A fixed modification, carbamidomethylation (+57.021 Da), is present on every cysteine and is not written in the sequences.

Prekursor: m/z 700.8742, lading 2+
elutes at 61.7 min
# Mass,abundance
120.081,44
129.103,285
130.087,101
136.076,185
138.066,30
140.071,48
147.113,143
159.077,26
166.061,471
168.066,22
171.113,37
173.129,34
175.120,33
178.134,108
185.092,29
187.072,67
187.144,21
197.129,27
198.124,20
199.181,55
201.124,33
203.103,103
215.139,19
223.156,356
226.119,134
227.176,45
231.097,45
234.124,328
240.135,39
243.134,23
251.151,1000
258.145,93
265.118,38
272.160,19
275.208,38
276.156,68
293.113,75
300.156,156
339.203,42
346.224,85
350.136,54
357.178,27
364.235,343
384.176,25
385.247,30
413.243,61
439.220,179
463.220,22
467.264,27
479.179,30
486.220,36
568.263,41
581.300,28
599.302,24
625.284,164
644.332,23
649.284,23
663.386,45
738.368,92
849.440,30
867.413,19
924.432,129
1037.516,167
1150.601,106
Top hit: IHILGEIGEYEK [confident]
Modified residues: none
Precursor error: -0.6 ppm
Backbone bonds with an ion: 11 of 11
Protein match: TPR domain protein (TDE_1102, Q73NQ0)
Observed mass: 1399.734 Da
Ions assigned:
y1: 147.113
y2: 276.156
y3: 439.220
y4: 568.263
y5: 625.284
y6: 738.368
y7: 867.413
y8: 924.432
y9: 1037.516
y10: 1150.601
y11++: 644.332
b2: 251.151
b3: 364.235
b6: 663.386
y1-H2O: 129.103
y1-NH3: 130.087
y2-H2O: 258.145
b3-H2O: 346.224
a2: 223.156
GE-CO internal: 159.077
LG internal: 171.113
GE internal: 187.072
IL-CO internal: 199.181
EI-CO internal: 215.139
IL internal: 227.176
EI internal: 243.134
EY-CO internal: 265.118
EY internal: 293.113
LGE internal: 300.156
GEY internal: 350.136
GEIG internal: 357.178
ILGE internal: 413.243
IGEY internal: 463.220
GEYE internal: 479.179
imm Y: 136.076

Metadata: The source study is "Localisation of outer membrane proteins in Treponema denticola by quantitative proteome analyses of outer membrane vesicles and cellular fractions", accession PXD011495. The analysed material came from Treponema denticola ATCC 35405. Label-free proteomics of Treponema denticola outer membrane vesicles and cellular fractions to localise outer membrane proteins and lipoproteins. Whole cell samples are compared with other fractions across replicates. Sample conditions: strain: ATCC 35405. Proteins were digested with trypsin. Instrument = Q Exactive; fragmentation = HCD.